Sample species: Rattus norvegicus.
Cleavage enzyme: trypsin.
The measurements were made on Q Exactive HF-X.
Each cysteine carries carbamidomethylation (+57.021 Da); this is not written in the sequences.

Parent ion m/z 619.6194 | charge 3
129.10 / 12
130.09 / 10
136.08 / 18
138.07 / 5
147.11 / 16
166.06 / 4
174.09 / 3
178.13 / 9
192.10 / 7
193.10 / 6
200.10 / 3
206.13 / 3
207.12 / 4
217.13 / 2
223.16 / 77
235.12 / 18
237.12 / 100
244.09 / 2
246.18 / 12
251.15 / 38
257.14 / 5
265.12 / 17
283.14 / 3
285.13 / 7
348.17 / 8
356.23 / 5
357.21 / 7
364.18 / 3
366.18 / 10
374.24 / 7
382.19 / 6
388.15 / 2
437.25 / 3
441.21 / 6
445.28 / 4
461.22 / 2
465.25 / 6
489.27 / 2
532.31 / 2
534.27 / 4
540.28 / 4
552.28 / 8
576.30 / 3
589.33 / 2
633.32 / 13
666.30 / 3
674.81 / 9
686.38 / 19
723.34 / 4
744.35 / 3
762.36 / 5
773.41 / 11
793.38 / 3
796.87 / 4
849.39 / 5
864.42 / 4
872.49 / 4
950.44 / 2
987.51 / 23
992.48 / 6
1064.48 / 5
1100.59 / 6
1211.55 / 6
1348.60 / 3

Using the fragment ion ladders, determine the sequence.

Since the precursor at m/z 619.6194 has charge 3+, its neutral mass is 1855.836 Da.

y ladder from the C-terminus, baseline water + proton = 19.018:
y1 147.11: +128.09 = K
y2 246.18: +99.07 = V
y3 374.24: +128.06 = Q
y4 489.27: +115.03 = D
y5 576.30: +87.03 = S
y6 633.32: +57.02 = G
y7 762.36: +129.04 = E
y8 849.39: +87.03 = S
y9 950.44: +101.05 = T
y10 1064.48: +114.04 = N
y11 1211.55: +147.07 = F
From the end of the y ladder to the whole peptide (MH+): 645.29 = residues left unassigned

Result: <gap 645.29>FNTSEGSDQVK, incomplete where a mass is shown.

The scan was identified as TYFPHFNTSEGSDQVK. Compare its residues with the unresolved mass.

TYFPH weighs 645.291, for the gap of 645.29.
Total: 1855.838 Da calculated, 1855.836 Da from the precursor.

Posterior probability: 0.99
Fragment assignments:
147.11 y1
246.18 y2
374.24 y3
489.27 y4
576.30 y5
633.32 y6
762.36 y7
849.39 y8
950.44 y9
1064.48 y10
1211.55 y11
674.81 y12(2+)
723.34 y13(2+)
796.87 y14(2+)
265.12 b2
129.10 y1-H2O
130.09 y1-NH3
356.23 y3-H2O
357.21 y3-NH3
744.35 y7-H2O
666.30 y12-NH3(2+)
237.12 a2
207.12 internal PH-CO
235.12 internal PH
244.09 internal DQ
257.14 internal HF-CO
285.13 internal HF
382.19 internal FPH
388.15 internal GSDQ
136.08 imm Y